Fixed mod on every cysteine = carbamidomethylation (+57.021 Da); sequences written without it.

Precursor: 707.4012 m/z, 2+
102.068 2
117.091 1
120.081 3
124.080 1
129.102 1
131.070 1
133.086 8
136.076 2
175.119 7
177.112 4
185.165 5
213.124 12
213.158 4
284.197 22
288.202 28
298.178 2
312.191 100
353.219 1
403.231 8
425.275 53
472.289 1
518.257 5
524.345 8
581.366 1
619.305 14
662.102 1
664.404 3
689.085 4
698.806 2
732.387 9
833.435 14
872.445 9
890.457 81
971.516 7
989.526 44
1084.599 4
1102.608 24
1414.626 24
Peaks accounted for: [(175.119, "y1"), (288.202, "y2"), (403.231, "y3"), (518.257, "y4"), (619.305, "y5"), (732.387, "y6"), (833.435, "y7"), (890.457, "y8"), (989.526, "y9"), (1102.608, "y10"), (213.124, "b2"), (312.191, "b3"), (425.275, "b4"), (524.345, "b5"), (581.366, "b6"), (872.445, "y8-H2O"), (971.516, "y9-H2O"), (1084.599, "y10-H2O"), (664.404, "b7-H2O"), (284.197, "a3"), (185.165, "internal VL-CO"), (213.158, "internal VL")]
Proposed sequence: (fo)-IAVLVGTITDDLR, fairly high, 90%
Mods: formylation on the N-terminus
Chemical formula: C62H108N16O21
Theoretical neutral mass: 1412.7875 Da
Error: +0.2 ppm
Matched intensity: 89%
Backbone bonds with an ion: 11 of 12
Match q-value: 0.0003
Measured neutral mass: 1412.788 Da

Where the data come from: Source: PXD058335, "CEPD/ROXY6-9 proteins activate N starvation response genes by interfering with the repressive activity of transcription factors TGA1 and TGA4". Taxon: Arabidopsis thaliana. Conditions of this sample: strain: Col-0; material: root; treatment: biotin 150 µM, 1 h; extract: streptavidin pull-down of biotinylated proteins. Proteolysis was carried out with trypsin. The mass spectrometer used for acquisition was Q Exactive HF. Where isotope peaks gave a fragment's charge, it was converted to its singly charged m/z.